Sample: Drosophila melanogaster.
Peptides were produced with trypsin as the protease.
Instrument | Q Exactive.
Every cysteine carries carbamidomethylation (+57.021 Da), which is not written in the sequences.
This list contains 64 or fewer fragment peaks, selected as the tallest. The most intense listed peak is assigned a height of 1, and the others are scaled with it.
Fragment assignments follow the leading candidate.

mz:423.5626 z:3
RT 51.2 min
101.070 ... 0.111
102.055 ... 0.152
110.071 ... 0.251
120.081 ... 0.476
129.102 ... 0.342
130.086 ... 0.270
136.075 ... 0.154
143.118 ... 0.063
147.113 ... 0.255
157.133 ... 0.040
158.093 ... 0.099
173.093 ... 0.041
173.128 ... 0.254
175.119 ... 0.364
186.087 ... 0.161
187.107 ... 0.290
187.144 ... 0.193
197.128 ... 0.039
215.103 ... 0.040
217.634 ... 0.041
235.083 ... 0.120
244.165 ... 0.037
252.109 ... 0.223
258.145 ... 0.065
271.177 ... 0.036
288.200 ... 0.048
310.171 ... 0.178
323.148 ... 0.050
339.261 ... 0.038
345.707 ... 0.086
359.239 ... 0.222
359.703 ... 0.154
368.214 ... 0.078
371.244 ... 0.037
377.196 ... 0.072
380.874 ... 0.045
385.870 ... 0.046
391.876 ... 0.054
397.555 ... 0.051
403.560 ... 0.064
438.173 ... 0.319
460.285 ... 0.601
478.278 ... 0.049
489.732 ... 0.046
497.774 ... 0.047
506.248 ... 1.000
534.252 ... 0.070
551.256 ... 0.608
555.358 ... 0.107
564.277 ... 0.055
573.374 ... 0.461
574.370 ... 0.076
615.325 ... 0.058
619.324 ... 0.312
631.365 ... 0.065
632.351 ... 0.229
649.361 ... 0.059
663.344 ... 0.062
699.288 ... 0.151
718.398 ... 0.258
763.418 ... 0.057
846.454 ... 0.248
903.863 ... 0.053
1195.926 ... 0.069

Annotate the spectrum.
506.248: b4, 120.081: immonium F, 129.102: y1-18, 619.324: b5, 187.107: b3-18^2, 130.086: y1-17, 718.398: b6, 147.113: y1, 110.071: immonium H, 846.454: b7, 632.351: y5-18, 310.171: b5^2, 359.703: b6^2, 102.055: immonium E, 101.070: immonium Q, 534.252: y4-17, 258.145: y2-18

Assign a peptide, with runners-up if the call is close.
HRPDLVQFEK (prob. 99%)
Probably co-isolated: NHADLM(ox)LTAIR, 3+, precursor 424.22. Ions: 175.119: y1, 252.109: b2, 288.200: y2, 323.148: b3, 359.239: y3, 438.173: b4, 460.285: y4, 551.256: b5, 573.374: y5